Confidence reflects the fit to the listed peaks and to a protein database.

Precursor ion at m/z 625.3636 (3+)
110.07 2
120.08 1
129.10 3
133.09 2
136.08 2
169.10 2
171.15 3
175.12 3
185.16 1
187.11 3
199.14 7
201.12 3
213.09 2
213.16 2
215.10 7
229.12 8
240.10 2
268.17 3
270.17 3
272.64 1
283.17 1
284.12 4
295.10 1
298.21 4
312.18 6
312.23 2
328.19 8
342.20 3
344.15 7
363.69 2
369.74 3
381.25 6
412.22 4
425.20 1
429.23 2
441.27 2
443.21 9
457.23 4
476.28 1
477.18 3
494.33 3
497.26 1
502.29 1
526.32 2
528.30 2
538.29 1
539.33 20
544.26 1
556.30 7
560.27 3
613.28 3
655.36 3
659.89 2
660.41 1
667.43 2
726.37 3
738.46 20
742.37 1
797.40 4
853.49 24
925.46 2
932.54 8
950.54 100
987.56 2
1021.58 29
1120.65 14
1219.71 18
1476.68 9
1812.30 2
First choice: VDLDLVVVAPN(deam)AKPPVAR
Chance of being right: 0.99
Modified residues: deamidation on N11
Elemental formula: C85H144N22O25
Monoisotopic mass: 1873.0673 Da
Mass error: +0.9 ppm
Share of listed intensity explained: 67%
Cleavages seen: 11 of 17
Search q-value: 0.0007
Species: Staphylococcus aureus
Order not shown by the fragments: V1-D2, V8-A9, P10-N11, P14-A17
Matched peaks:
169.10 internal AP
171.15 internal VV-CO
175.12 y1
185.16 internal LV-CO
187.11 a2
199.14 internal VV
201.12 internal DL-CO
213.09 internal PN(deam)
213.16 internal LV
215.10 b2
229.12 internal DL
268.17 internal VAP
284.12 internal APN(deam)
298.21 internal VVV
312.23 internal LVV
328.19 b3
342.20 internal LDL
344.15 internal DLD
369.74 y7++
412.22 internal PN(deam)AK
425.20 b4-H2O
441.27 internal LDLV
443.21 b4
457.23 internal DLDL
538.29 b5-H2O
539.33 y5
556.30 b5
655.36 b6
659.89 y13++
667.43 y6
738.46 y7
950.54 y9
1120.65 y11
1219.71 y12

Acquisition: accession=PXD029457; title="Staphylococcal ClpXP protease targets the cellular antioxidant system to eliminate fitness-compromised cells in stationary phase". Organism: Staphylococcus aureus. Cleaved with trypsin. Instrument | Orbitrap Fusion Lumos.